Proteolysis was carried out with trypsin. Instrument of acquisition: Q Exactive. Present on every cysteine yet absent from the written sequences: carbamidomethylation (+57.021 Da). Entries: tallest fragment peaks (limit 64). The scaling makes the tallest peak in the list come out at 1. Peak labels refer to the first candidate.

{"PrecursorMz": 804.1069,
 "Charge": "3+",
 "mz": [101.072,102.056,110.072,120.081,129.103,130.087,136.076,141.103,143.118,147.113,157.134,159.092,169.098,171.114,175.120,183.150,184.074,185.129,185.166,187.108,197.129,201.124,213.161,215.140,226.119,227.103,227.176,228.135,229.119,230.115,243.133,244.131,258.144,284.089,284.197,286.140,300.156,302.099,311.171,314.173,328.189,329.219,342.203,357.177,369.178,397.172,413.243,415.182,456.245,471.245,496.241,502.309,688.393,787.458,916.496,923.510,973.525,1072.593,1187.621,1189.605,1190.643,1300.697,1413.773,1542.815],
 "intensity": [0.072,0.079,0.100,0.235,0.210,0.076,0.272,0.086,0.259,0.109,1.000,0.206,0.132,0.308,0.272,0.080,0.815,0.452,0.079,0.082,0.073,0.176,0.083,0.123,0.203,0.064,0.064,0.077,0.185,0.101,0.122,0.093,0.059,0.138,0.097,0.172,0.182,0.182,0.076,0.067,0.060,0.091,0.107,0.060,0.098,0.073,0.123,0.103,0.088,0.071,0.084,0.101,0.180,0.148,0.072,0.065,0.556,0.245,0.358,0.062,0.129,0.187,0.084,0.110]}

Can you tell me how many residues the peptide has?
22 residues in total.

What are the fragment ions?
175.120 -> y1+ +R; 502.309 -> y4+ +AQK; 688.393 -> y5+ +W; 787.458 -> y6+ +V; 916.496 -> y7+ +E; 973.525 -> y8+ +G; 1072.593 -> y9+ +V; 1187.621 -> y10+ +D; 1300.697 -> y11+ +L; 1413.773 -> y12+ +L; 1542.815 -> y13+ +E; 185.129 -> b2+ +AL; 314.173 -> b3+ +E; 157.134 -> a2+; 284.089 -> int EGD-H2O; 284.197 -> int LVA; 286.140 -> int GDL; 300.156 -> int LEG; 302.099 -> int EGD; 328.189 -> int DLV; 342.203 -> int VEL; 413.243 -> int AVEL; 415.182 -> int LEGD; 471.245 -> int ELLD; 101.072 -> immonium Q; 102.056 -> immonium E; 159.092 -> immonium W

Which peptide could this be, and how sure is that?
ALEGDLVAVELLDVGEVWAQKR
Posterior probability: 99%

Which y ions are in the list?
y1, y4, y5, y6, y7, y8, y9, y10, y11, y12 and y13.

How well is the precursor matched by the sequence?
The error is +3.5 ppm relative to the theoretical m/z of 804.1041.

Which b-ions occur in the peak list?
b2 and b3.

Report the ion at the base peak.
m/z 157.134 is identified as a2+, representing the first 2 residues (AL), charge 1+, minus CO.